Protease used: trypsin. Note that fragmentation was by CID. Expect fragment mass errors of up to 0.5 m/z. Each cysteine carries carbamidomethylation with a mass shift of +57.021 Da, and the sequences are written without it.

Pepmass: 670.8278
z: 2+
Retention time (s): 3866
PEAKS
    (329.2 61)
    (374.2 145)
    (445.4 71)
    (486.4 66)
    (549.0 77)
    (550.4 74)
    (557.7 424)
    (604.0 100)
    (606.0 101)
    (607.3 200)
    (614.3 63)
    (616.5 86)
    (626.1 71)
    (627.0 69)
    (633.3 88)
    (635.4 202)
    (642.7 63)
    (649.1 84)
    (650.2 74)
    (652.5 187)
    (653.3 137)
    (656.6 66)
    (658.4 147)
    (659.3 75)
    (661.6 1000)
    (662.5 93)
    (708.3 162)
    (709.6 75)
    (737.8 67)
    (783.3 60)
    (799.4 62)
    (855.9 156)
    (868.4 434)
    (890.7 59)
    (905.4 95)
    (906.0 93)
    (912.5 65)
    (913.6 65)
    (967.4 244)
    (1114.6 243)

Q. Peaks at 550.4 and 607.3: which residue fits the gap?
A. A residue mass of 57.0, that of glycine (G), matches the observed gap of 56.9.

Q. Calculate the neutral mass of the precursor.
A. First m/z − 1.00728, then × 2: 1339.641 Da.

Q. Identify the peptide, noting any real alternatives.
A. ILFVCTGNTCR, 0.99

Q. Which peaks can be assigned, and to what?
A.
mz,ion
374.2,b3
445.4,a4
550.4,y4
557.7,y9^2
607.3,y5
614.3,y10^2
633.3,b5
661.6,precursor-18^2
708.3,y6
868.4,y7
905.4,b8
967.4,y8
1114.6,y9

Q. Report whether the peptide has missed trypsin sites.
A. None.

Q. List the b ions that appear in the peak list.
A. b3, b5 and b8.